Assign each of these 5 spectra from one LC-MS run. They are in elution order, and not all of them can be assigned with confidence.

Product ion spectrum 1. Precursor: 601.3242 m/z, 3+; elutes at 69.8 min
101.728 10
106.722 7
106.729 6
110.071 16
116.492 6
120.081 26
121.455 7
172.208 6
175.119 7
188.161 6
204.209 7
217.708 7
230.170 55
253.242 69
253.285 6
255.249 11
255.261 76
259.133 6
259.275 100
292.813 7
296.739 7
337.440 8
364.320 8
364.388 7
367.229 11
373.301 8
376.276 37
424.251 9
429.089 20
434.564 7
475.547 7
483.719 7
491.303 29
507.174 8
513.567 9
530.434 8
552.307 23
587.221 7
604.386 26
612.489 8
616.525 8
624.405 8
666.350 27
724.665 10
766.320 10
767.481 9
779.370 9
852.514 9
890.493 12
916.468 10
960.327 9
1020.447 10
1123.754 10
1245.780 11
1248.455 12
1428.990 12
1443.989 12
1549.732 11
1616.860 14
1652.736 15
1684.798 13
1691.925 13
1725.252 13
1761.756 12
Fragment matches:
| m/z | ion |
|---|---|
| 230.170 | tag ion |
| 376.276 | y1 |
| 491.303 | y2 |
| 666.350 | b4 |
| 604.386 | y3 |
| 120.081 | imm. F |
| 552.307 | b3 |
| 110.071 | imm. H |
| 367.229 | b1 |
| 424.251 | b2 |
Top candidate: [TMT6plex]-HGQNFQEQLDK[TMT6plex] (fairly high)
PTMs: a TMT 6/10/11-plex tag on the N-terminus and a TMT 6/10/11-plex tag on K11 | Explained intensity: 26% | Measured neutral mass: 1800.951 Da

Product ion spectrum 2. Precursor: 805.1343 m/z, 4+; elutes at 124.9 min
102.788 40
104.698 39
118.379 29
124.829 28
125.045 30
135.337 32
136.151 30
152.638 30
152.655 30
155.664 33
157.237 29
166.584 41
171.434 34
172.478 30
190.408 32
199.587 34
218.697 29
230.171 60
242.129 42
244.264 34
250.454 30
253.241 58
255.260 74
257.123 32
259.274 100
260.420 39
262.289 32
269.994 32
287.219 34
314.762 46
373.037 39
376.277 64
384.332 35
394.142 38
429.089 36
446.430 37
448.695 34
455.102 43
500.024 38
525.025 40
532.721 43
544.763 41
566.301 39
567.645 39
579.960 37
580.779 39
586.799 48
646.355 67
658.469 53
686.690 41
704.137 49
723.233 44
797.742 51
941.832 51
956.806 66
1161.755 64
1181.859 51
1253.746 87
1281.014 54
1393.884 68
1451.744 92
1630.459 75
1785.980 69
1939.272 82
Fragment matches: no ion series assigned
Top candidate: unassigned
Measured neutral mass: 3216.508 Da

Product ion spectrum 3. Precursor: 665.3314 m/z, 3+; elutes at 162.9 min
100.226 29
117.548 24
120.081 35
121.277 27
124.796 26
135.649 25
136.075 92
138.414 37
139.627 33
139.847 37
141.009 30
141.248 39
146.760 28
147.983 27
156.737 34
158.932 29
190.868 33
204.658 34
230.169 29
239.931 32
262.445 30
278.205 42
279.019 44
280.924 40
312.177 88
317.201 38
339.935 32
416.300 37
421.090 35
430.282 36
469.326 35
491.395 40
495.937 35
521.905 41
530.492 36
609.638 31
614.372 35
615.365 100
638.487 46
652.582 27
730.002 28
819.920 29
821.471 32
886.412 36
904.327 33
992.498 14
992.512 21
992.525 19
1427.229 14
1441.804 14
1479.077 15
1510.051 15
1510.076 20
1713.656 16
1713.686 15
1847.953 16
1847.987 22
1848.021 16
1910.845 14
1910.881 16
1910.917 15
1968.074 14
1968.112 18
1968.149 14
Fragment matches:
| m/z | ion |
|---|---|
| 615.365 | b4 |
| 136.075 | imm. Y |
| 312.177 | y2 |
| 317.201 | b1 |
| 430.282 | b2 |
| 120.081 | imm. F |
| 230.169 | tag ion |
| 992.525 | b7 |
Top candidate: [TMT6plex]-SINAYVDLFDEADHR (very low)
Measured neutral mass: 1992.972 Da

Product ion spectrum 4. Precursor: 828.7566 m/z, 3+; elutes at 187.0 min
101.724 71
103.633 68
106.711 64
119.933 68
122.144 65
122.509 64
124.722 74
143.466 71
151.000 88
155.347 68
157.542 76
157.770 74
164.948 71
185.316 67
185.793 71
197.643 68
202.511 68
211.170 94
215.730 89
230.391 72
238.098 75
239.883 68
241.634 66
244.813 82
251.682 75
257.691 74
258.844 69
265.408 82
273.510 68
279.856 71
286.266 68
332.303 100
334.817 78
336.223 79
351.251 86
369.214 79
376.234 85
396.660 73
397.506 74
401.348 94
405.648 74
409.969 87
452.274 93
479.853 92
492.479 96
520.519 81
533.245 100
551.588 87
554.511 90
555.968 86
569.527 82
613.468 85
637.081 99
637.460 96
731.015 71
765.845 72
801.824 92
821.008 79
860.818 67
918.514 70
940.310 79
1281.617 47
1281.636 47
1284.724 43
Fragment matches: no ion series assigned
Top candidate: no peptide assigned
Measured neutral mass: 2483.248 Da

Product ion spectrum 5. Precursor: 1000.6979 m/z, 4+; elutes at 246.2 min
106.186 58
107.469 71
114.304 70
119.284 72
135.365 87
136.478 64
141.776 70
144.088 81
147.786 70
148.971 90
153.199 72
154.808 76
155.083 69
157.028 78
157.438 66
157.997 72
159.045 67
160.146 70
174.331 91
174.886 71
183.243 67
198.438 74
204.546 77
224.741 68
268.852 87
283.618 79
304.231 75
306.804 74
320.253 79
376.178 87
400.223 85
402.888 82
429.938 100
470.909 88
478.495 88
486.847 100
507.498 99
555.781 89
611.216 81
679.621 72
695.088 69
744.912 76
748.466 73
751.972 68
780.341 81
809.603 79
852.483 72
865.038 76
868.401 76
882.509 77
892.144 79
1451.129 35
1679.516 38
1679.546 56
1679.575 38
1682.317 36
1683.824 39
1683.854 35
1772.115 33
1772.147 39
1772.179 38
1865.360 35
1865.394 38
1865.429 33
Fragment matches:
| m/z | ion |
|---|---|
| 868.401 | b6 |
Top candidate: [TMT6plex]-MSDASFDDEFLVPTSDLDEIDLDDIYNFEEDR (low)
Measured neutral mass: 3998.762 Da

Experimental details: Sample source (organism): Mytilus galloprovincialis. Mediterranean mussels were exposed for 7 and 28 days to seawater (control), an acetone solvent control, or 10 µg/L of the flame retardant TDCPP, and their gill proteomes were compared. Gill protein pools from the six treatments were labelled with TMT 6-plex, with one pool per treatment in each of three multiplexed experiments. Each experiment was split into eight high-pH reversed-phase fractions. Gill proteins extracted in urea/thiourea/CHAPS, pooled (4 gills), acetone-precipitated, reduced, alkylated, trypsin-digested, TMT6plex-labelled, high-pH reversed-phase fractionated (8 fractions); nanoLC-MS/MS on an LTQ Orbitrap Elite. Experimental condition: run type: fraction series; material: gills; mixed conditions: control, solvent control (acetone) and TDCPP 10 µg/L at 7 and 28 days; extract: high pH reversed-phase peptide fraction; fraction: fraction 3. Digestion protease: trypsin. Instrument used: LTQ Orbitrap Elite.